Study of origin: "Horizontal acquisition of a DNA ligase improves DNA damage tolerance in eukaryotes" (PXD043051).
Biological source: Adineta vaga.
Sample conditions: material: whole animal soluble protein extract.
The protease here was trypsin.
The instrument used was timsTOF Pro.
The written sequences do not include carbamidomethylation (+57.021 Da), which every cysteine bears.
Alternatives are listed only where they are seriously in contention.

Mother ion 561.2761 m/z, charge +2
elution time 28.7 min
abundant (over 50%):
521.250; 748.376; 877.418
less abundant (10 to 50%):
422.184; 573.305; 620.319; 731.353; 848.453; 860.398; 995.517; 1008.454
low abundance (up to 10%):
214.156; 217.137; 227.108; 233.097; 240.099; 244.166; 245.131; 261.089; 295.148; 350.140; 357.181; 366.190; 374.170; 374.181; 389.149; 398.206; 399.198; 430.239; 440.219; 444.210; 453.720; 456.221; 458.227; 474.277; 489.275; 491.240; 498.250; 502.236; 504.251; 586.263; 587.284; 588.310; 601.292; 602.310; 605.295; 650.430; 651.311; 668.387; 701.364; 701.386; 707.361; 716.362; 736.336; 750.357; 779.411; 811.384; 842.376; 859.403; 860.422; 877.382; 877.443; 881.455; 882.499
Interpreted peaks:
  422.184 y3
  521.250 y4
  620.319 y5
  748.376 y6
  877.418 y7
  1008.454 y8
  245.131 b2
  374.170 b3
  502.236 b4
  601.292 b5
  602.310 y5-H2O
  731.353 y6-NH3
  859.403 y7-H2O
  860.398 y7-NH3
  217.137 a2
  573.305 a5
  233.097 int. ME-CO
  261.089 int. ME
  389.149 int. MEQ
Peptide call: IMEQVVSCR (prob. 0.99)
PTMs: only the fixed ones
Chemical formula: C45H80N14O15S2
Theoretical neutral mass: 1120.5369 Da
Precursor error: +0.7 ppm
Intensity explained: 69%
Backbone bonds with an ion: 6 of 8